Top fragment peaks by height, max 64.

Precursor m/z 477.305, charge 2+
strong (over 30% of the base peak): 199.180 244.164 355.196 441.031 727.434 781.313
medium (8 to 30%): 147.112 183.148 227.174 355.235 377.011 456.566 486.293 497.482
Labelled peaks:
  147.112 y1
  199.180 a2
  227.174 b2
  244.164 y2
  355.196 y3-H2O
  355.235 b3
  486.293 y4
  727.434 y6
Top hit: LLQILEPK
Est. probability: 0.99
Modified residues: none
Share of listed intensity explained: 67%
Cleavages seen: 5 of 7
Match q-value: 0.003
Source protein: Protein furry homolog-like (FRYL, O94915)
Residues: 1230-1237
Peptide ends: one end was not made by the enzyme
Residues the ladder does not order: L5-E6

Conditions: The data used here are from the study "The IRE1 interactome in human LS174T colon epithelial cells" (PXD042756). The sample analysed here came from Homo sapiens. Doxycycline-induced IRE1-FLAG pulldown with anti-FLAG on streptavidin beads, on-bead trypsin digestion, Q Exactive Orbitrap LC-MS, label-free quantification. Recorded for this sample: strain: LS174T; material: colon epithelial cell line. Proteolysis was carried out with trypsin. Spectra from Q Exactive. Charge deconvolution was applied to those fragments whose charge was readable.